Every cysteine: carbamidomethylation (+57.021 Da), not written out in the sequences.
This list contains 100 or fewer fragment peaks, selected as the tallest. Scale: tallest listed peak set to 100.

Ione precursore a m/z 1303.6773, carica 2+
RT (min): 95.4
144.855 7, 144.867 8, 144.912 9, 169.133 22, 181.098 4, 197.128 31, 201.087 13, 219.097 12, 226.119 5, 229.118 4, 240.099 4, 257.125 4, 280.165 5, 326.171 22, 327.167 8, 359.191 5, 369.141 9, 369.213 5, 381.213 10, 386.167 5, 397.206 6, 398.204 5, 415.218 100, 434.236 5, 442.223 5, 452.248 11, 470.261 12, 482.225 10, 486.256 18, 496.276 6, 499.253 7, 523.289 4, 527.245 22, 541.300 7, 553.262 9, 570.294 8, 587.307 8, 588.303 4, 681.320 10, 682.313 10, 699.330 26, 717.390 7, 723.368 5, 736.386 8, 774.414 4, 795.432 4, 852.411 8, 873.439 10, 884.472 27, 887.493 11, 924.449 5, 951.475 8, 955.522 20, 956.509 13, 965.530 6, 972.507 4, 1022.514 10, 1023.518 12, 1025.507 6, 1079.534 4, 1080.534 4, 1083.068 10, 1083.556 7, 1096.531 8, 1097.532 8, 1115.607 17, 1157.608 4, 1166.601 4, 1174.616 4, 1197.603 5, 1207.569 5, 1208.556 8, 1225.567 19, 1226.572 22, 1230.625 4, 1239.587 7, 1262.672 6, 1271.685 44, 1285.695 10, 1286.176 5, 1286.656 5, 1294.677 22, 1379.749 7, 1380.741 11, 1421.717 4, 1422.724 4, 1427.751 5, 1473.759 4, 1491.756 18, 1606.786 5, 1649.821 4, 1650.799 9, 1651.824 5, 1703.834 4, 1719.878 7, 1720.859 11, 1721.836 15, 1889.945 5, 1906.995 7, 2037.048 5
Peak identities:
| m/z | ion |
|---|---|
| 359.191 | y3-NH3 |
| 442.223 | b4 |
| 717.390 | b6 |
| 736.386 | y7 |
| 774.414 | b7 |
| 873.439 | y8 |
| 887.493 | b8 |
| 972.507 | y9 |
| 1080.534 | b20++ |
| 1083.068 | y20++ |
| 1115.607 | b10 |
| 1157.608 | b22-H2O++ |
| 1166.601 | b22++ |
| 1174.616 | y11 |
| 1197.603 | y22++ |
| 1230.625 | b23++ |
| 1271.685 | prec-CH4SO++ |
| 1285.695 | b12 |
| 1294.677 | prec-H2O++ |
| 1427.751 | y14-CH4SO |
| 1473.759 | y14-H2O |
| 1491.756 | y14 |
| 1606.786 | y15 |
| 1719.878 | y16 |
| 1889.945 | y18 |
| 2037.048 | y19 |
Peptide call: VLNDKFGILDGLM(+15.99)TTVHSTTATQK (confident)
Modified residues: oxidation on M13 | Chemical formula: C113H188N30O38S

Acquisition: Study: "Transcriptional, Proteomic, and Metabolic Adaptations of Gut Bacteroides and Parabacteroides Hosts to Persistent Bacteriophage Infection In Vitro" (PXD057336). The sample was digested using trypsin. The mass spectrometer used was Orbitrap Exploris 480, with HCD as the fragmentation method.